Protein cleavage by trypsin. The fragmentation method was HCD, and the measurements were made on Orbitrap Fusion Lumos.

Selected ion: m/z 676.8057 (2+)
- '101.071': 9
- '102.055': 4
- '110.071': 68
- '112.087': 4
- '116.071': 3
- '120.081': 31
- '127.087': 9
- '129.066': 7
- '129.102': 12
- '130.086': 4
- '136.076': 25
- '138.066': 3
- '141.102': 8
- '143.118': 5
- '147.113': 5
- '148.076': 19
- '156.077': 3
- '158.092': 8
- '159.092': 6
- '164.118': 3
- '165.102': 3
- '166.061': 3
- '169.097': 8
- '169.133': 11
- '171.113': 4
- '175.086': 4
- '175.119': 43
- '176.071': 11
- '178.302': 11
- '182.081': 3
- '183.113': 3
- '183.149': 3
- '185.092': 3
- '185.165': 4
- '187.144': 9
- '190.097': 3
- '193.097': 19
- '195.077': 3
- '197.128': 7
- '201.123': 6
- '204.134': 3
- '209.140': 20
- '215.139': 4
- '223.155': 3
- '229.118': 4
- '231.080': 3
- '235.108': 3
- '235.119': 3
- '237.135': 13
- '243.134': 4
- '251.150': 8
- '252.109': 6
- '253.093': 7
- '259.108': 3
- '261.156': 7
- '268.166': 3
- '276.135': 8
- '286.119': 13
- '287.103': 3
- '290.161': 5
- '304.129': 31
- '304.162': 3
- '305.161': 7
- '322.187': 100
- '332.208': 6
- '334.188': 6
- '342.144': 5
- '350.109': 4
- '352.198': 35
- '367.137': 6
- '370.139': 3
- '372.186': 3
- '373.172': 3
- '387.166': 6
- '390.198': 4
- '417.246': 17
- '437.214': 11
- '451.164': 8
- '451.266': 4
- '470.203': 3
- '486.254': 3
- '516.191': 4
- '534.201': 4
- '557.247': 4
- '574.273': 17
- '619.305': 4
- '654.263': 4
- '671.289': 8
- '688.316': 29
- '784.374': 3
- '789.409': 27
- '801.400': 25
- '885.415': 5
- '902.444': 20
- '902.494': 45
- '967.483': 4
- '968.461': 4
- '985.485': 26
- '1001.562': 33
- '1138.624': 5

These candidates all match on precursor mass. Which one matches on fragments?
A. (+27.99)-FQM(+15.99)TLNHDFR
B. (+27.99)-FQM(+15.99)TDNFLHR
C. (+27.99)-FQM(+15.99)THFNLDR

A - (+27.99)-FQM(+15.99)TLNHDFR. Matches (b and y ions) = 10 for A, 6 for B and 6 for C.

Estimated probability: 90%
Fragment ions:
322.19	y2
110.07	immonium H
175.12	y1
120.08	immonium F
304.13	b2
688.32	y5
985.49	y8-CH4SO
801.40	y6
902.44	y7
148.08	a1
574.27	y4
286.12	b2-H2O
437.21	y3
176.07	b1
187.14	TL-CO internal
101.07	immonium Q
671.29	y5-NH3
451.16	b3
158.09	y1-NH3
276.14	a2
253.09	HD internal
305.16	y2-NH3
197.13	TL-H2O internal
252.11	NH internal
387.17	b3-CH4SO
367.14	NHD internal
885.42	y7-NH3
215.14	TL internal
557.25	y4-NH3
534.20	b4-H2O
112.09	immonium R-NH3
784.37	y6-NH3
287.10	b2-NH3